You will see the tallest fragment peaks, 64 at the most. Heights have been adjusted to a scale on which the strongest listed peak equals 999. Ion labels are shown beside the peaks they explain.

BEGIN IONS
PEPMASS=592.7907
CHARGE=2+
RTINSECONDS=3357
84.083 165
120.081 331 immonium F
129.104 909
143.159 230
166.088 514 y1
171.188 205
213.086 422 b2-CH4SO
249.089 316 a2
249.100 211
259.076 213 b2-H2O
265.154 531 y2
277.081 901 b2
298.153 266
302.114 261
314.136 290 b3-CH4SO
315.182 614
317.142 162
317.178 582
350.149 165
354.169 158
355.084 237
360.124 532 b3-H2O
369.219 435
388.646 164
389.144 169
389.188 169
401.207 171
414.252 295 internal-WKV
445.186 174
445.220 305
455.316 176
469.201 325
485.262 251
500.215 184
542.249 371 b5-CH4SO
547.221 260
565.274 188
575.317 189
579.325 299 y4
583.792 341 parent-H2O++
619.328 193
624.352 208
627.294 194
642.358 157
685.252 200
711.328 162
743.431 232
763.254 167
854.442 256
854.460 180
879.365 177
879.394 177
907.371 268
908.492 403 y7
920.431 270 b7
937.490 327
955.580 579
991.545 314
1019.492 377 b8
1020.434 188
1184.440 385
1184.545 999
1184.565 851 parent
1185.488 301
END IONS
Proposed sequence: M(+15.99)ETIDWKVF 98%
Modified residues: oxidation on M1; Elemental formula: C55H81N11O16S; Precursor mass error: +7.2 ppm; From protein: HLA class II histocompatibility antigen gamma chain (CD74, P04233); Species: Homo sapiens; Precursor neutral mass: 1183.567 Da; Order not shown by the fragments: M1-E2, T3-D5, W6-K7

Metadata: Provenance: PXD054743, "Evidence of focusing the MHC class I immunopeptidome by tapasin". The specimen is from Homo sapiens. Recorded for this sample: strain: LCL 721.220; material: B-lymphoblast cell line; genotype: HLA-B*44:05 with tapasin; extract: MHC class I immunoaffinity purified peptides, acid eluted; fraction: 4. Keep in mind that nobody digested this sample with a protease before measuring it. Spectrometer: TripleTOF 5600.